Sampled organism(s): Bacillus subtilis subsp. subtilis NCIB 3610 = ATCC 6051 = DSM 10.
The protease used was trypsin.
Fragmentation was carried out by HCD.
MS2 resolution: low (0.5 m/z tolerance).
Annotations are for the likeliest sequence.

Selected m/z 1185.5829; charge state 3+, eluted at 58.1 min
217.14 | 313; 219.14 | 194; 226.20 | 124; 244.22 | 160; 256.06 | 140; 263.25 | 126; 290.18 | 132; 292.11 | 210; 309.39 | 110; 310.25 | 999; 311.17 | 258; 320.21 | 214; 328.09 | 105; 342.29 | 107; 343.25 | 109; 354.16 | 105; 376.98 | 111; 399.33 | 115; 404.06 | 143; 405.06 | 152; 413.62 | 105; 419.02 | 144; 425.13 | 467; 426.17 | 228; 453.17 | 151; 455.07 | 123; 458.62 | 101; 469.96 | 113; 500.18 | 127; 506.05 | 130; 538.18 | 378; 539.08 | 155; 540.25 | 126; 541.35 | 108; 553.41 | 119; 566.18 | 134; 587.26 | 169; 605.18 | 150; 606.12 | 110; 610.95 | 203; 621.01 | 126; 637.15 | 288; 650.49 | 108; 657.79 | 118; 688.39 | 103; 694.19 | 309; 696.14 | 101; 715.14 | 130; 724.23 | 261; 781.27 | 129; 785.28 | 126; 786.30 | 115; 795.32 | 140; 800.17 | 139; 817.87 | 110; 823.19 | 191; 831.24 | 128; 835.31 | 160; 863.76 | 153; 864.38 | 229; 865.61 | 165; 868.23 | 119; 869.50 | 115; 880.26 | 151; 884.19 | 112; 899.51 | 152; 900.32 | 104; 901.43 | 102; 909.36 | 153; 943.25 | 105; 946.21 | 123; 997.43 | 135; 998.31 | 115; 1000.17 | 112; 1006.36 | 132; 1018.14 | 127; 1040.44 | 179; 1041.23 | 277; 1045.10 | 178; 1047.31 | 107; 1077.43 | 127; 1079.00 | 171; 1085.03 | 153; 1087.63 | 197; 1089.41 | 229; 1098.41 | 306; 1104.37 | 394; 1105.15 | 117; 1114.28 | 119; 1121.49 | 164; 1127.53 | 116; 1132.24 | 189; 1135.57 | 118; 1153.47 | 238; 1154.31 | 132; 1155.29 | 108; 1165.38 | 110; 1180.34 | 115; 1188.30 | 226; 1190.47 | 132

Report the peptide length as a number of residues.
Peptide length = 32 residues.

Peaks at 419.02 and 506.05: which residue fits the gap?
Observed difference: 87.03. Matching residue: serine (S). Residue mass: 87.03.

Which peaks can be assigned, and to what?
y2 +YK at 310.25 | y3 +D at 425.13 | y4 +I at 538.18 | y5 +V at 637.15 | y7 +GT at 795.32 | y8 +N at 909.36 | y9 +M at 1040.44 | y10 +I at 1153.47 | b2 +SE at 217.14 | b4 +SD at 419.02 | b5 +S at 506.05 | b6 +V at 605.18 | b10 at 1132.24 | b20 2+ at 1087.63 | a10 at 1104.37 | y4 iso1 at 539.08 | y10 iso1 at 1154.31

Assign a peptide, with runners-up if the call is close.
SESDSVFDQHGITVLVDKESLDIMNGTVIDYK - 98%

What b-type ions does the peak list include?
b2, b4, b5, b6, b10 and b20.